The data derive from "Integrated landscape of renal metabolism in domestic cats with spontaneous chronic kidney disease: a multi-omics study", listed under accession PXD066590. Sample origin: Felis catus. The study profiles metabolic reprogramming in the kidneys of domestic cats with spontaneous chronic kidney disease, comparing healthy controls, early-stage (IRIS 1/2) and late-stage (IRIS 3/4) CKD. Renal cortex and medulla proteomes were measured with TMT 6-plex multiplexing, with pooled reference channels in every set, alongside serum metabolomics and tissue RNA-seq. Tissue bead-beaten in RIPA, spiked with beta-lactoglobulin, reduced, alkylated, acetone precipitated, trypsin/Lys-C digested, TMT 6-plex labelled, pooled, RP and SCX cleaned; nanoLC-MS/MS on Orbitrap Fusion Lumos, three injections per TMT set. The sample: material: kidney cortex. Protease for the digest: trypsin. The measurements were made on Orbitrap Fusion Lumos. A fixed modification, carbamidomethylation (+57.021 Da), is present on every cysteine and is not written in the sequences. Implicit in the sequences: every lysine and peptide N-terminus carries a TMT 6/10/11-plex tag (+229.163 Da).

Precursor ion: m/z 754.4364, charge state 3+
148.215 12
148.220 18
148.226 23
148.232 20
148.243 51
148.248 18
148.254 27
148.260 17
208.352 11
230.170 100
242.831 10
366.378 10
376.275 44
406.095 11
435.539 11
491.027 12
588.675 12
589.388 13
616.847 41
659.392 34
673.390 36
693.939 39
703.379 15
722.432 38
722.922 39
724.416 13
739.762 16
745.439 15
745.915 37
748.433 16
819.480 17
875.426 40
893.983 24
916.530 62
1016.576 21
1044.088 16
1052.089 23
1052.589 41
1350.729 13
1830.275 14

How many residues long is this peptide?
It contains 15 residues.

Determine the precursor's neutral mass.
2260.287 Da, the result of (m/z minus 1.00728) times 3.

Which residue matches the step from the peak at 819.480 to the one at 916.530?
The spacing comes out at 97.050. That corresponds to proline (P), residue mass 97.053.

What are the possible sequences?
TSGVEGDKIPTENVK
Estimated probability: 99%

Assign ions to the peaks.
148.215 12 n/a
148.220 18 n/a
148.226 23 n/a
148.232 20 n/a
148.243 51 n/a
148.248 18 n/a
148.254 27 n/a
148.260 17 n/a
208.352 11 n/a
230.170 100 intact tag
242.831 10 n/a
366.378 10 n/a
376.275 44 y1
406.095 11 n/a
435.539 11 n/a
491.027 12 n/a
588.675 12 n/a
589.388 13 y3
616.847 41 b8²⁺
659.392 34 n/a
673.390 36 b9²⁺
693.939 39 y8²⁺
703.379 15 b5
722.432 38 n/a
722.922 39 n/a
724.416 13 n/a
739.762 16 n/a
745.439 15 n/a
745.915 37 n/a
748.433 16 p-H2O³⁺
819.480 17 y5
875.426 40 b7
893.983 24 b13²⁺
916.530 62 y6
1016.576 21 n/a
1044.088 16 n/a
1052.089 23 n/a
1052.589 41 n/a
1350.729 13 n/a
1830.275 14 n/a